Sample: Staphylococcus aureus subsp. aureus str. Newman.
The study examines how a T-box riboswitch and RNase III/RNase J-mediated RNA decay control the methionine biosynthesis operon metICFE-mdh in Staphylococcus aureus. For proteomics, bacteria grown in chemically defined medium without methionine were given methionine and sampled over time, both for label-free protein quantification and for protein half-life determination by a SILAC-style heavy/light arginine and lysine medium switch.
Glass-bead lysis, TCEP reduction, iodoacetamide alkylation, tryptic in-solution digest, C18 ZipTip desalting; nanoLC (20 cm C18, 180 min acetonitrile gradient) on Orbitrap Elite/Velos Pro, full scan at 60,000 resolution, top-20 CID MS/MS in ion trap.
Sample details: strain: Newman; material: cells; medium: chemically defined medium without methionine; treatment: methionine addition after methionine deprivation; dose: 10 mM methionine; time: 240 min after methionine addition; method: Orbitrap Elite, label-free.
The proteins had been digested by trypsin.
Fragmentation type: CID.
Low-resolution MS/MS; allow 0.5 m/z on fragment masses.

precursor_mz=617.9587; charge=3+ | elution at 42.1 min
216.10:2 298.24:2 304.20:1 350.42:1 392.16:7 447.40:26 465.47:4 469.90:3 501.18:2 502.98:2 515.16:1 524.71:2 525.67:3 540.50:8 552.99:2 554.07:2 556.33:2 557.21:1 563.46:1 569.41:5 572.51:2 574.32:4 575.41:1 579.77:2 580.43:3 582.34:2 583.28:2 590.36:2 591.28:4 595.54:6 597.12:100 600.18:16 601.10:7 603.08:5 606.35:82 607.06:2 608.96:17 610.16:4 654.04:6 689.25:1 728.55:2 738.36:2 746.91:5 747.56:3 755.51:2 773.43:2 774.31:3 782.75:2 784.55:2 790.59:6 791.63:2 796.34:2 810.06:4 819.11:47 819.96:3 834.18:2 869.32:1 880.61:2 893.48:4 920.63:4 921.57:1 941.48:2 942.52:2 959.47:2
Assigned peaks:
y7: 796.34
y8 +P: 893.48
y8(2+): 447.40
y11(2+) +LGE: 597.12
y12(2+) +N: 654.04
y13(2+) +W: 746.91
y14(2+) +S: 790.59
y15(2+) +G: 819.11
b9: 959.47
Suggested sequence: [Carbamidomethyl]-GTGSWNLGEPPHEGTQK
Estimated confidence: 0.80